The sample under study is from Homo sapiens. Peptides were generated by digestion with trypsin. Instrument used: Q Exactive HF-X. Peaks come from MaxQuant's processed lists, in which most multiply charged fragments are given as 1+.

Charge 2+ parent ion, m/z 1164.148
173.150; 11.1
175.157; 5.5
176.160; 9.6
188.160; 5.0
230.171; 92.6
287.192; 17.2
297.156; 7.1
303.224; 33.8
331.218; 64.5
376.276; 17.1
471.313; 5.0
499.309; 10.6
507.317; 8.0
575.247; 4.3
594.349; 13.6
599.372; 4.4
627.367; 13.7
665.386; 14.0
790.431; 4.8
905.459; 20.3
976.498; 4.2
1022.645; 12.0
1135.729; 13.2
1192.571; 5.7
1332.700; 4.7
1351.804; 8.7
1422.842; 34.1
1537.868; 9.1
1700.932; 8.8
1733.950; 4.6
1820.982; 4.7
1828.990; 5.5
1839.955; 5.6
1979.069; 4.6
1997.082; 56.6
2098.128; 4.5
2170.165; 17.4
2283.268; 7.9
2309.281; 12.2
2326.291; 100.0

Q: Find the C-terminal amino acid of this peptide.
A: The residue is lysine (K).

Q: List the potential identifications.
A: (tmt)-TPAQYDASELK(tmt)ASMK(tmt)
Chance of being right: 99%
Other possibilities: none in contention

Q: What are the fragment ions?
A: 230.171 -> cleaved tag | 297.156 -> int PAQ | 303.224 -> a1 | 331.218 -> b1 | 376.276 -> y1 | 471.313 -> a3 | 499.309 -> b3 | 507.317 -> y2 | 575.247 -> int PAQYD | 594.349 -> y3 | 599.372 -> a4 | 627.367 -> b4 | 665.386 -> y4 | 790.431 -> b5 | 905.459 -> b6 | 976.498 -> b7 | 1022.645 -> y5 | 1135.729 -> y6 | 1192.571 -> b9 | 1351.804 -> y8 | 1422.842 -> y9 | 1537.868 -> y10 | 1700.932 -> y11 | 1733.950 -> b12 | 1820.982 -> b13 | 1828.990 -> y12 | 1979.069 -> y14-18 | 1997.082 -> y14

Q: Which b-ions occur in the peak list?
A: b1, b3, b4, b5, b6, b7, b9, b12 and b13.

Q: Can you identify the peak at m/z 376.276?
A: m/z 376.276 is assigned as y1, that is, the last residue (K), charge 1+.

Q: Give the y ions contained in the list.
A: y1, y2, y3, y4, y5, y6, y8, y9, y10, y11, y12 and y14.